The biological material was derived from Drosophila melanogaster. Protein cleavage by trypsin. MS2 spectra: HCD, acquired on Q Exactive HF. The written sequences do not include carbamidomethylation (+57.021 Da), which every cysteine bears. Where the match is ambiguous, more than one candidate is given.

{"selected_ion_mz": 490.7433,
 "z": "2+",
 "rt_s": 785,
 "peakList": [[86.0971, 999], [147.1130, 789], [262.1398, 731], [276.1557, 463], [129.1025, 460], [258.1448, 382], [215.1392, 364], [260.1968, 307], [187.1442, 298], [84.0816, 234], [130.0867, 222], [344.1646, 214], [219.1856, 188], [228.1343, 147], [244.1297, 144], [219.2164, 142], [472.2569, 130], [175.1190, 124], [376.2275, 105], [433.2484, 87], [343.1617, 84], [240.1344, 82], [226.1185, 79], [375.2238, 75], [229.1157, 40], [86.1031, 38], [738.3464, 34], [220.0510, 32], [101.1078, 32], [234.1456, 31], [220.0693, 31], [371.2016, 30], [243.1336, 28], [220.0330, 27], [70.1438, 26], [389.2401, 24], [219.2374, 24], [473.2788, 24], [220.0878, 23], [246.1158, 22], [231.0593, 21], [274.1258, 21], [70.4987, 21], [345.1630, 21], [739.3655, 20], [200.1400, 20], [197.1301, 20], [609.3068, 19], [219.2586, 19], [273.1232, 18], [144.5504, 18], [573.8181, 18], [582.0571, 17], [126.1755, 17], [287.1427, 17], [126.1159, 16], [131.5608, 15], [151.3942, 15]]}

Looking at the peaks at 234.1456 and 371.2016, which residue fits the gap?
A gap of 137.0560 fits histidine (H), residue mass 137.0589.

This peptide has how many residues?
The peptide has 8 residues.

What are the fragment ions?
147.1130 y1, 234.1456 y2, 371.2016 y3, 609.3068 y5, 738.3464 y6, 243.1336 b2, 129.1025 y1-H2O, 130.0867 y1-NH3, 215.1392 a2, 84.0816 imm(K-NH3), 86.0971 imm(L/I), 101.1078 imm(K)

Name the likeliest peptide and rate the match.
{"LEETHHSK": "probable, 90%"}